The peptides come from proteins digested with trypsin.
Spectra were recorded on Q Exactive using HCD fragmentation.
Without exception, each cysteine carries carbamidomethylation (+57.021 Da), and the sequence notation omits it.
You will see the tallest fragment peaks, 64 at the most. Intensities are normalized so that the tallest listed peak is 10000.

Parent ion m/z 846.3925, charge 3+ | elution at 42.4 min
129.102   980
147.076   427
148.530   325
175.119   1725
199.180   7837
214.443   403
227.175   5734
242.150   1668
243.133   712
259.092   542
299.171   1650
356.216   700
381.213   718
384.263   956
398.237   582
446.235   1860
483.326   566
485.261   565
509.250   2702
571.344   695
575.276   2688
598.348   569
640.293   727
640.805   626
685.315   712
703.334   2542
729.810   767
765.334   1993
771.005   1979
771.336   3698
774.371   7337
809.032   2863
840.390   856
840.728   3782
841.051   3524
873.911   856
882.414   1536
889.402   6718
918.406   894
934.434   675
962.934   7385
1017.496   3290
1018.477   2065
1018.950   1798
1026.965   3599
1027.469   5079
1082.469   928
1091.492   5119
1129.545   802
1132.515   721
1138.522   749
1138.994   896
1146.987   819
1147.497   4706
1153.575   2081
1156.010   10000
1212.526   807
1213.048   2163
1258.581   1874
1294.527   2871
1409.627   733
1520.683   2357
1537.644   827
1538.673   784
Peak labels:
y_1 175.119
y_4 446.235
y_5 575.276
y_6 703.334
y_7 774.371
y_8 889.402
y_9 1017.496
y_9(2+) 509.250
y_10 1132.515
y_11(2+) 640.293
y_16(2+) 934.434
y_17(2+) 962.934
y_18(2+) 1026.965
y_19(2+) 1091.492
y_20(2+) 1156.010
y_20(3+) 771.005
b_2 227.175
b_3 356.216
b_4 485.261
b_10 1129.545
b_11 1258.581
b_13 1520.683
b_15(2+) 882.414
y_6-H2O 685.315
y_19-H2O(2+) 1082.469
y_20-H2O(2+) 1146.987
y_20-NH3(2+) 1147.497
a_2 199.180
precursor-H2O(3+) 840.390
precursor-NH3(3+) 840.728
internal LE 243.133
internal EE 259.092
y_20(3+) iso1 771.336
y_18(2+) iso1 1027.469
Interpretation: LLEEQGSSREEFDKDAQEAAER
Probability correct: 99%
Molecular formula: C104H165N31O43; Calculated monoisotopic mass: 2536.1678 Da; Precursor error: -4.8 ppm; Backbone bonds with an ion: 15 of 21; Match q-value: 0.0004; Measured neutral mass: 2536.156 Da; Order not fixed by the main ion series: S7-E10, A19-E21